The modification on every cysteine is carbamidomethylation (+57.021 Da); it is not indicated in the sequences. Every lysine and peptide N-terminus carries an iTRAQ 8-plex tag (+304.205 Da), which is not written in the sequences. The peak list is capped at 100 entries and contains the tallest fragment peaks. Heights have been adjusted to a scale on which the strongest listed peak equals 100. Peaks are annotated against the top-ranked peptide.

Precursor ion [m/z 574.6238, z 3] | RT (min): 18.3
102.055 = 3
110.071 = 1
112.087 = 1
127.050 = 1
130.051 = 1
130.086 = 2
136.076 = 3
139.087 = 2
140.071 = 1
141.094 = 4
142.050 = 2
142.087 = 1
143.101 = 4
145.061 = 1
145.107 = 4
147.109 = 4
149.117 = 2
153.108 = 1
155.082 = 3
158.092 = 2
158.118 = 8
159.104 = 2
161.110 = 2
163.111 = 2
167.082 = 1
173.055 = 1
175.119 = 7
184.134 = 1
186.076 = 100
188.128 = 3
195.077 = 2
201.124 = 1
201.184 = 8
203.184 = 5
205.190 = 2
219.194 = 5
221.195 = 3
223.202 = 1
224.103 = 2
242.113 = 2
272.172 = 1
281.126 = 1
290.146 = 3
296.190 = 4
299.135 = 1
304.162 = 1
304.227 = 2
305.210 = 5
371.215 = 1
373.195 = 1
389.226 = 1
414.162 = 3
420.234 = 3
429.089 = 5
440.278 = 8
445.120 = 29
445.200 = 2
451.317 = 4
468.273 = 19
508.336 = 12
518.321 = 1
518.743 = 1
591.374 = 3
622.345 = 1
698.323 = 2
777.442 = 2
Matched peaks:
mz,ion
451.317,y1 +K
508.336,y2 +G
468.273,b1 +Y
622.345,b3 +PG
591.374,y3-64
777.442,y5-64
440.278,a1
102.055,imm(E)
136.076,imm(Y)
305.210,whole tag
Best candidate: YPGSGDGEM[+15.9949]GK - 90%
Modified residues: oxidation on M9
Formula: C59[13C]14H116N18[15N]2O25S
Theoretical neutral mass: 1720.8552 Da
Mass error: -3.2 ppm
Explained intensity: 19%
Protein: GDP-mannose 4,6 dehydratase (Gmds, F7FFK9)
Protein positions: 11-21
Neutral mass: 1720.850 Da
Order not fixed by the main ion series: P2-G3, S4-M9

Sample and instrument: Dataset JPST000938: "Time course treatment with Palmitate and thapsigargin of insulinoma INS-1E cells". Biological source: Rattus rattus. Experimental condition: material: INS-1E insulinoma cells; strain: INS-1E. Protein cleavage by trypsin. Instrument: LTQ Orbitrap Velos (fragmentation by HCD).